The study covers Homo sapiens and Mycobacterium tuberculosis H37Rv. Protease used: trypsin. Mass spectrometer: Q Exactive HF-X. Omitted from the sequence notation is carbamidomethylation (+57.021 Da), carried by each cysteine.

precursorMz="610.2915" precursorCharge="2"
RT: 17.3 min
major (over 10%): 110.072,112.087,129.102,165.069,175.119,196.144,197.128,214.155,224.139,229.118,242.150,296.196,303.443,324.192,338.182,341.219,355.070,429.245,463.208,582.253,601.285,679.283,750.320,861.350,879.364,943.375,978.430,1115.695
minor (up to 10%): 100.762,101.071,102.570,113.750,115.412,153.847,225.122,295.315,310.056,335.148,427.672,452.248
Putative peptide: QLVEASEQCR (prob. 99%)
Elemental formula: C48H82N16O19S
Monoisotopic mass: 1218.5663 Da
Bond coverage: 7 of 9
Protein: ESX-1 secretion system protein EccA1 (eccA1, P9WPH9)
Protein positions: 523-532
Taxon: Mycobacterium tuberculosis
Neutral mass: 1218.568 Da
Residues the ladder does not order: Q1-L2, S6-E7
Assigned peaks:
* 101.071 = a1+
* 112.087 = Imm-R-NH3
* 175.119 = y1+
* 214.155 = a2+
* 224.139 = b2-H2O+
* 225.122 = b2-NH3+
* 229.118 = internal VE
* 242.150 = b2+
* 324.192 = b3-NH3+
* 335.148 = y2+
* 341.219 = b3+
* 452.248 = b4-H2O+
* 463.208 = y3+
* 601.285 = parent-H2O++
* 679.283 = y5+
* 750.320 = y6+
* 861.350 = y7-H2O+
* 879.364 = y7+
* 978.430 = y8+